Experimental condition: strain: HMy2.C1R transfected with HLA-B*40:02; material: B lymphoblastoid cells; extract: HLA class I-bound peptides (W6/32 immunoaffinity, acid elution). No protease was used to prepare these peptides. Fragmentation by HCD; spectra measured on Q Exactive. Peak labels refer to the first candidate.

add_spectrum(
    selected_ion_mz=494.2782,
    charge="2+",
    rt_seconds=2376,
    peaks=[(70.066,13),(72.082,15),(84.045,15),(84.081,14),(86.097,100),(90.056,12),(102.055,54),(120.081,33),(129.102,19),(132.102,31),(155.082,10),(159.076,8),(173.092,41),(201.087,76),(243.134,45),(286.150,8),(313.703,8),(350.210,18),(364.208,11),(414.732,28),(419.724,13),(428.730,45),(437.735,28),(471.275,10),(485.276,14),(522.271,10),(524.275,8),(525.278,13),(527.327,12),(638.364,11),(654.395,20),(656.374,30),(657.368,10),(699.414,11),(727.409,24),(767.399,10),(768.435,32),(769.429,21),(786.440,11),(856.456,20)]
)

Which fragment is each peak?
132.102 y1+ +L
286.150 b2+ +RE
527.327 b4+ +KI
656.374 b5+ +E
727.409 b6+ +A
364.208 b6++
856.456 b7+ +E
428.730 b7++
243.134 y2-H2O+
638.364 b5-H2O+
419.724 b7-H2O++
699.414 a6+
485.276 precursor-H2O++
84.045 imm. E-H2O
84.081 imm. K-NH3
86.097 imm. L/I
102.055 imm. E

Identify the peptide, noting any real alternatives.
#1 REKIEAEL (near certain)

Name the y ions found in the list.
y1.